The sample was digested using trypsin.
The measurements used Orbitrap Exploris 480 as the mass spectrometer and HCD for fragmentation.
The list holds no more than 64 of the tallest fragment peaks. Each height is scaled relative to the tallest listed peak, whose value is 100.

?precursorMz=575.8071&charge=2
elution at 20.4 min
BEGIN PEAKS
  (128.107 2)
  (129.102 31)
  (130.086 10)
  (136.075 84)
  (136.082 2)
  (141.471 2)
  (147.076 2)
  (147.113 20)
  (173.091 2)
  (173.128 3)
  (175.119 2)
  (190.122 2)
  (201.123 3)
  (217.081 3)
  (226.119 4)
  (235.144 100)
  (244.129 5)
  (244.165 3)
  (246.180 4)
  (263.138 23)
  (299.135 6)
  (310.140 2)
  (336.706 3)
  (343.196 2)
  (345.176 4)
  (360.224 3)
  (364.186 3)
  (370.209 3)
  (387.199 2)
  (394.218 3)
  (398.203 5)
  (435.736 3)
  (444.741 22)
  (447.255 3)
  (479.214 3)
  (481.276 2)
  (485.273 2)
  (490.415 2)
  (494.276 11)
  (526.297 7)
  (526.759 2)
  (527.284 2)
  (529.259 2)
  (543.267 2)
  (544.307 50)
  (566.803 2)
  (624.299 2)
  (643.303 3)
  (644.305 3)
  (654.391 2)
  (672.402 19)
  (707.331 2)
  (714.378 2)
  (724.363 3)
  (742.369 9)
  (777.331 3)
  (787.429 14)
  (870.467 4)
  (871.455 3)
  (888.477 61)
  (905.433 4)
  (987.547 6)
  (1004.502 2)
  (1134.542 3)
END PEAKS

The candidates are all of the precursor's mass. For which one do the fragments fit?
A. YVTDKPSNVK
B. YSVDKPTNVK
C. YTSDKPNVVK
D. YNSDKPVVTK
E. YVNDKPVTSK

(A)
Matched b and y ions: 18 for A, 7 for B, 6 for C, 4 for D and 7 for E.

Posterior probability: 99%
Fragment ions: 147.113 y1+, 246.180 y2+, 360.224 y3+, 447.255 y4+, 544.307 y5+, 672.402 y6+, 336.706 y6++, 787.429 y7+, 394.218 y7++, 888.477 y8+, 444.741 y8++, 987.547 y9+, 494.276 y9++, 263.138 b2+, 364.186 b3+, 479.214 b4+, 905.433 b8+, 1004.502 b9+, 129.102 y1-H2O+, 130.086 y1-NH3+, 343.196 y3-NH3+, 526.297 y5-H2O+, 527.284 y5-NH3+, 654.391 y6-H2O+, 870.467 y8-H2O+, 871.455 y8-NH3+, 435.736 y8-H2O++, 485.273 y9-H2O++, 387.199 b7-H2O++, 235.144 a2+, 566.803 p-H2O++, 173.128 VT-CO internal, 201.123 VT internal, 217.081 TD internal, 244.129 DK internal, 299.135 PSN internal, 345.176 TDK internal, 398.203 PSNV internal, 136.075 imm(Y)